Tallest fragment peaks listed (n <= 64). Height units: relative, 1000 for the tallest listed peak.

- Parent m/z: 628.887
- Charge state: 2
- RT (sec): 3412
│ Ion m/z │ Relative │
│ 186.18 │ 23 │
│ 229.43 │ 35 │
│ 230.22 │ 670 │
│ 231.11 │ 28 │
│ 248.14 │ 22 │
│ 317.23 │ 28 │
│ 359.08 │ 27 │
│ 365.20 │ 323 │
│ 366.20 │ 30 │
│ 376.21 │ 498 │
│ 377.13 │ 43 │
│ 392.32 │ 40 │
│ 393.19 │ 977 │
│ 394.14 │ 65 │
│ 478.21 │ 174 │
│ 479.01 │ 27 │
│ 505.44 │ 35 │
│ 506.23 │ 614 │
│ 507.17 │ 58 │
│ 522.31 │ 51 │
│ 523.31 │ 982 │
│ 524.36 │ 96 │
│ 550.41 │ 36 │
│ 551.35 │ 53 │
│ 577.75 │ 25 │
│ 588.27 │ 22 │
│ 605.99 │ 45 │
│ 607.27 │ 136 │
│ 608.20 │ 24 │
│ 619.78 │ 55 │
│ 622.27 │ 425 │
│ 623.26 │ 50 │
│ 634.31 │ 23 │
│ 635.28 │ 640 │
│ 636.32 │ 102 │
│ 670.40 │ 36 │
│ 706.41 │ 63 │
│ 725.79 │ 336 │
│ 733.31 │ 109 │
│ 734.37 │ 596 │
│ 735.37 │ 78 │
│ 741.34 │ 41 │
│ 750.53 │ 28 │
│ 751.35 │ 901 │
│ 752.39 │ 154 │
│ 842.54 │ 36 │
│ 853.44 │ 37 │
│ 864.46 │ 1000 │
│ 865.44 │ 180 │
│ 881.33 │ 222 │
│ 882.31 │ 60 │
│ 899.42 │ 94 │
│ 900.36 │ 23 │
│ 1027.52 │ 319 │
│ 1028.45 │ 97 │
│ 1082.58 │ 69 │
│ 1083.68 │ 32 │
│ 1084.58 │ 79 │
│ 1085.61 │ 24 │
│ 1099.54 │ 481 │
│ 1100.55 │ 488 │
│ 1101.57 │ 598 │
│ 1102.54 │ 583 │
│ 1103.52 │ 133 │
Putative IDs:
- VHREVIFK[+229.1629]: fairly confident
Elemental formula: C56[13C]4H98N15[15N]O13; Matched intensity: 45%; Bonds covered: 5 of 7; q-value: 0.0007; Species: Homo sapiens; Precursor neutral mass: 1255.759 Da; Order taken from the database: V1-R3
Fragment ions:
864.46  y5
523.31  y2
393.19  b3
506.23  y2-NH3
734.37  b6
376.21  y1
365.20  a3
881.33  b7
865.44  y5 isotope
636.32  y3
524.36  y2 isotope
394.14  b3 isotope
706.41  a6
882.31  b7 isotope
507.17  y2-NH3 isotope
619.78  p-H2O 2+
522.31  b4
377.13  y1 isotope
853.44  a7

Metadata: The sample was sourced from Homo sapiens. Conditions of this sample: strain: HEK293T; material: cells; extract: streptavidin pull-down of biotinylated proteins; mixed conditions: BioID2 alone, BioID2-polyGP, -polyGA, -polyPA, -polyGR, -polyPR, pools. Enzyme used for proteolysis: trypsin. These are CID spectra acquired on Orbitrap Fusion Lumos. Low-resolution MS/MS; allow 0.5 m/z on fragment masses.